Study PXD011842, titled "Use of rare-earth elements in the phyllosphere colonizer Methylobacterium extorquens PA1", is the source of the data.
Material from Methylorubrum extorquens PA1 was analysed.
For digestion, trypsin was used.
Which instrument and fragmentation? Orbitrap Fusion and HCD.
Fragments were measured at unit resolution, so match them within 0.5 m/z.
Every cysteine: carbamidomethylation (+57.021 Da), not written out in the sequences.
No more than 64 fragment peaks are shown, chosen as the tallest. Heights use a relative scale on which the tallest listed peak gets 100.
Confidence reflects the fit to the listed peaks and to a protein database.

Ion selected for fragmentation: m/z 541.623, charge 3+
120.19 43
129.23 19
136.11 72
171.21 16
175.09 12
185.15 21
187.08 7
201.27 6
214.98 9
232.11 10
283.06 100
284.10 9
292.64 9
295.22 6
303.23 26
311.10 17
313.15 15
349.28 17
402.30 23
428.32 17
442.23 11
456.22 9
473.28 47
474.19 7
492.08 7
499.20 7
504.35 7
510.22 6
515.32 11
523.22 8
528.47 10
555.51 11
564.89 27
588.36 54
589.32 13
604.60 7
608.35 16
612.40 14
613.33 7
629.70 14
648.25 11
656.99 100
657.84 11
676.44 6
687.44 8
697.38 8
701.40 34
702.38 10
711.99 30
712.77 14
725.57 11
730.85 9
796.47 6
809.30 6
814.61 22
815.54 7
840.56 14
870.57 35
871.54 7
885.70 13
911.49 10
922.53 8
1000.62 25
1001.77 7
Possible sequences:
  YFPSKDALLDAVAGR 0.99
Modified residues: none; Formula: C74H115N19O22; Backbone bonds with an ion: 14 of 14; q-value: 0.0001; Residues whose order the peaks leave open: none
Peak labels: 175.09 = y1, 232.11 = y2, 303.23 = y3, 402.30 = y4, 473.28 = y5, 588.36 = y6, 701.40 = y7, 814.61 = y8, 885.70 = y9, 1000.62 = y10, 564.89 = y11++, 608.35 = y12++, 656.99 = y13++, 730.85 = y14++, 311.10 = b2, 809.30 = b7, 922.53 = b8, 796.47 = y8-H2O, 687.44 = b13-H2O++, 283.06 = a2, 120.19 = immonium F, 136.11 = immonium Y, 474.19 = y5 13C, 589.32 = y6 13C, 702.38 = y7 13C, 815.54 = y8 13C, 1001.77 = y10 13C